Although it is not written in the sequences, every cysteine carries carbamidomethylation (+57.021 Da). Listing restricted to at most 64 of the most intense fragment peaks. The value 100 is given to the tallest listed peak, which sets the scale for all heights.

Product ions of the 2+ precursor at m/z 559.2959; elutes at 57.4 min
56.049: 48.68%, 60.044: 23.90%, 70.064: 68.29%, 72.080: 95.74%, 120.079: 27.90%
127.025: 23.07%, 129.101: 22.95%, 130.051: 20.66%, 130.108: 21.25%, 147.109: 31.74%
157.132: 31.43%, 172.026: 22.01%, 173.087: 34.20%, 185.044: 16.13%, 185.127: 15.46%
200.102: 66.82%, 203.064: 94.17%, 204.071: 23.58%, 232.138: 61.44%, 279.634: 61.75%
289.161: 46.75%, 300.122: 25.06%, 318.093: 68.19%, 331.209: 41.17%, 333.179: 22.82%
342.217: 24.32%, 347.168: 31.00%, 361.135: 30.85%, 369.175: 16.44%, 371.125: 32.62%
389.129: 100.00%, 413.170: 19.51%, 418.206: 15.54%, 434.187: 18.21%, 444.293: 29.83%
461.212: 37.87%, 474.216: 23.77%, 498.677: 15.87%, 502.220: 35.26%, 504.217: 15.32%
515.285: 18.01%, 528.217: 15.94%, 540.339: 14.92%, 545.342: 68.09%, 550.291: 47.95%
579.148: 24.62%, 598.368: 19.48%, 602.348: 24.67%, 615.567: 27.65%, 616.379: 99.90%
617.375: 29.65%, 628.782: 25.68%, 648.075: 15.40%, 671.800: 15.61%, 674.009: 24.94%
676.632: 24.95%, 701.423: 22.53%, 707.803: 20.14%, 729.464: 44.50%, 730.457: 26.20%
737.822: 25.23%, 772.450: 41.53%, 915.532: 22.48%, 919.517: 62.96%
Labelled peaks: 60.044 [a1], 72.080 [imm(V)], 203.064 [b2], 232.138 [y2], 318.093 [b3], 331.209 [y3], 361.135 [a4], 371.125 [b4-H2O], 389.129 [b4], 444.293 [y4], 474.216 [a5], 502.220 [b5], 545.342 [y5], 550.291 [parent-H2O++], 598.368 [y6-H2O], 616.379 [y6], 729.464 [y7], 915.532 [y9]
Peptide: SDDALATIVGR [firm]
Modified residues: none
Chemical formula: C46H80N14O18
Mass error: -0.2 ppm
Share of listed intensity explained: 42%
Bonds covered: 8 of 10
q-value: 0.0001
Precursor neutral mass: 1116.577 Da

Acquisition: Sampled organism(s): Haloferax mediterranei ATCC 33500. Recorded for this sample: strain: R-4 (ATCC 33500); material: membrane fraction (detergent micelles); genotype: wild type; treatment: anaerobic with 50 mM nitrate (denitrifying); time: 6 days anaerobic incubation; medium: 20% salt water with 0.5% yeast extract; extract: Triton X-100 solubilised membrane proteins; method: reversed-phase peptide LC, positive ESI QTOF, Auto MS/MS. Digestion of the proteins employed trypsin. Fragmentation mode: CID.